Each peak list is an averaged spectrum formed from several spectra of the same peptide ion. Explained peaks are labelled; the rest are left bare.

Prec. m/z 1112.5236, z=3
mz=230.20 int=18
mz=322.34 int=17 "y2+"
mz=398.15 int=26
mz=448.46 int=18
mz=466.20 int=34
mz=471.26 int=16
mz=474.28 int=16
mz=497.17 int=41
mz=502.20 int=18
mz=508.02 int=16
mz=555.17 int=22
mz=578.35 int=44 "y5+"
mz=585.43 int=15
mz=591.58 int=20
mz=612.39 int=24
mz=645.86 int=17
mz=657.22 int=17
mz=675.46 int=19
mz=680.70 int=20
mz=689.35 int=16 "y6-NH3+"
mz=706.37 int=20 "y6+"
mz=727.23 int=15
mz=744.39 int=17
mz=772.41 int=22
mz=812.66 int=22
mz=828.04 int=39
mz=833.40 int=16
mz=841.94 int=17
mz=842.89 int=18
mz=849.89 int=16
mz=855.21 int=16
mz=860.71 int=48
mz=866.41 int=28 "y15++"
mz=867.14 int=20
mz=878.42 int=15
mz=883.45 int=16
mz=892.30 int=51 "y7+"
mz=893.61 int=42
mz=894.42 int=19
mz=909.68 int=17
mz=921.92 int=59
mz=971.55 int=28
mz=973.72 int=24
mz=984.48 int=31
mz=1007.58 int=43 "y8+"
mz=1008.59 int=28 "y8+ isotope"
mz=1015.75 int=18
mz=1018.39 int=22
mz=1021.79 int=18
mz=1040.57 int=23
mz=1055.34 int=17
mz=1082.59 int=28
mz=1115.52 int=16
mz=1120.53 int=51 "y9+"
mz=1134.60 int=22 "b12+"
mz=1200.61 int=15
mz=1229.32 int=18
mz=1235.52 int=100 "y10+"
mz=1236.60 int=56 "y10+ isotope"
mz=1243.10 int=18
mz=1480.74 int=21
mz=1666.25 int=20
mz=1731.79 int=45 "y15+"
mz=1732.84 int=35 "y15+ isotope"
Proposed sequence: IYGAAAADDTANITQQPDANVDIDWQGQAFR (prob. 90%)
Formula: C144H215N41O51
Calculated monoisotopic mass: 3334.5491 Da
Matched intensity: 33%
Cleavages seen: 9 of 30
Residues the ladder does not order: I1-N12, I13-Q16, P17-V21, G27-A29, F30-R31

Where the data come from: Biological source: Escherichia coli. The technique used to fragment the peptides was HCD. MS2 resolution: low (0.5 m/z tolerance).